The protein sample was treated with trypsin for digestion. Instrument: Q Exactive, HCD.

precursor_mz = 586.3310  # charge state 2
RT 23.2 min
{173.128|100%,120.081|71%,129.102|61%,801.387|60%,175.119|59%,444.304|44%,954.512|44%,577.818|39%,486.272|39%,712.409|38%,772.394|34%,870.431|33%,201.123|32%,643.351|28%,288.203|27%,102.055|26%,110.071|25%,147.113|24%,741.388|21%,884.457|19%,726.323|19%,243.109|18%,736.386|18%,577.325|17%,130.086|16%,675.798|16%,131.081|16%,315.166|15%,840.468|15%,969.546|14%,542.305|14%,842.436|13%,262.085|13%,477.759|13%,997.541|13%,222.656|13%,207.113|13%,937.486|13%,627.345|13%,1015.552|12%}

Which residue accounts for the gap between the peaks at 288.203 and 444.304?
The step is 156.101; arginine (R) has residue mass 156.101 and matches it.

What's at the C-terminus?
R = arginine.

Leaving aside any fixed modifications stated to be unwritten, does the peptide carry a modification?
No modifications to list.

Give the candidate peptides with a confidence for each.
SINQGLDRLR (firm)

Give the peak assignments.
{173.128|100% a2,120.081|71% ?,129.102|61% ?,801.387|60% ?,175.119|59% y1,444.304|44% y3,954.512|44% y8-NH3,577.818|39% precursor-NH3^2,486.272|39% y8^2,712.409|38% y6-NH3,772.394|34% ?,870.431|33% ?,201.123|32% b2,643.351|28% ?,288.203|27% y2,102.055|26% ?,110.071|25% ?,147.113|24% ?,741.388|21% ?,884.457|19% b8,726.323|19% ?,243.109|18% internal NQ,736.386|18% ?,577.325|17% precursor-H2O^2,130.086|16% ?,675.798|16% ?,131.081|16% ?,315.166|15% b3,840.468|15% y7-NH3,969.546|14% a9,542.305|14% y4-NH3,842.436|13% ?,262.085|13% ?,477.759|13% y8-NH3^2,997.541|13% b9,222.656|13% ?,207.113|13% ?,937.486|13% ?,627.345|13% ?,1015.552|12% ?}

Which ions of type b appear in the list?
b2, b3, b8 and b9.